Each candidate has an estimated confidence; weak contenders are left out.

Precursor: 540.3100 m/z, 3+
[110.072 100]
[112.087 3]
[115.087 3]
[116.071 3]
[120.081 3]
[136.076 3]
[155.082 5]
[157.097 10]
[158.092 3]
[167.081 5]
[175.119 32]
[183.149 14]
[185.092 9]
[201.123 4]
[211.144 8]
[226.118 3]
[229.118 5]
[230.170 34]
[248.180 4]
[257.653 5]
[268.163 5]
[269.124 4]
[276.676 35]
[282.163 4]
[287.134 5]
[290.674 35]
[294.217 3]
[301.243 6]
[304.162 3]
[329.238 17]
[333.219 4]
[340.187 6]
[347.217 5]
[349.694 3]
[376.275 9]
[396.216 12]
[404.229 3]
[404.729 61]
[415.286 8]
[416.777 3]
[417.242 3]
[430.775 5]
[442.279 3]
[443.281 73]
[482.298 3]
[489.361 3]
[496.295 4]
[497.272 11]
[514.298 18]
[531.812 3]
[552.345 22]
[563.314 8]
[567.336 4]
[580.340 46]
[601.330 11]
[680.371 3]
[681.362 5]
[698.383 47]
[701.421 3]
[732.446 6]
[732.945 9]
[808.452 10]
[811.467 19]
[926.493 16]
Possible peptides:
- [TMT6plex]-VNHIDLPSPIER (firm, 99%)
Calculated monoisotopic mass: 1617.9041 Da | Matched intensity: 84% | Bond coverage: 11 of 11 | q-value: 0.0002 | Observed mass: 1617.908 Da
Interpreted peaks: imm. H (110.07), imm. R-NH3 (112.09), PS-CO internal (157.10), y1-NH3 (158.09), PS-H2O internal (167.08), y1 (175.12), LP-CO internal (183.15), PS internal (185.09), ID-CO internal (201.12), LP internal (211.14), ID internal (229.12), whole tag (230.17), y4++ (257.65), b3-NH3++ (282.16), y2-NH3 (287.13), b3++ (290.67), a1 (301.24), y2 (304.16), b1 (329.24), PIE internal (340.19), b4++ (347.22), y6++ (349.69), b5-NH3++ (396.22), b5++ (404.73), a2 (415.29), y3 (417.24), b2 (443.28), y4-NH3 (497.27), y4 (514.30), a3 (552.35), b3-NH3 (563.31), b3 (580.34), y5 (601.33), y6-H2O (680.37), y6-NH3 (681.36), y6 (698.38), b5 (808.45), y7 (811.47), y8 (926.49)

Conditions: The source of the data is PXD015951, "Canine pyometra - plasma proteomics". The sample derives from Canis lupus familiaris. Sample details: material: blood plasma. The protease here was trypsin. Instrument of acquisition: Q Exactive Plus.